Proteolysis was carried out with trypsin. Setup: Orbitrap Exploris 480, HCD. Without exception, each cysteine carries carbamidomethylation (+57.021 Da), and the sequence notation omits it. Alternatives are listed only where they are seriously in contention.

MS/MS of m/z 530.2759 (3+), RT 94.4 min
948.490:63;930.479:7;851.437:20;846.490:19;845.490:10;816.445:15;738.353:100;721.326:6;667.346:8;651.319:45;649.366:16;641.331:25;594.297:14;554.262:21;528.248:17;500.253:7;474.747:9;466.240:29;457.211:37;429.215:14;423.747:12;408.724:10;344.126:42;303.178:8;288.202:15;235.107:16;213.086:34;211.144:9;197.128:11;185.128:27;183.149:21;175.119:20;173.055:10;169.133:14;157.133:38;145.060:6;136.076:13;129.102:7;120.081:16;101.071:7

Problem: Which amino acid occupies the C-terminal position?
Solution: R (arginine).

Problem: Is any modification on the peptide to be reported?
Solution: Nope.

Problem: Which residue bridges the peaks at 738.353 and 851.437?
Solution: The difference is 113.084, which corresponds to leucine or isoleucine (L/I), residue mass 113.084.

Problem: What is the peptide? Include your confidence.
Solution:
#1 LAPDMLPLSGQYQR 99%

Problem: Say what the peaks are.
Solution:
  101.071 imm Q
  136.076 imm Y
  145.060 internal SG
  157.133 a2
  175.119 y1
  183.149 internal LP-CO
  185.128 b2
  211.144 internal LP
  213.086 internal PD
  303.178 y2
  344.126 internal PDM
  457.211 internal PDML
  466.240 y3
  474.747 y8++
  500.253 a5
  528.248 b5
  554.262 internal PDMLP
  594.297 y4
  641.331 b6
  651.319 y5
  667.346 internal PDMLPL
  721.326 y6-NH3
  738.353 y6
  851.437 y7
  930.479 y8-H2O
  948.490 y8

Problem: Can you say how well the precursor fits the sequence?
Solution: theoretical_mz=530.2766; error=-1.3 ppm.

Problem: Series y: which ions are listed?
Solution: y1, y2, y3, y4, y5, y6, y7 and y8.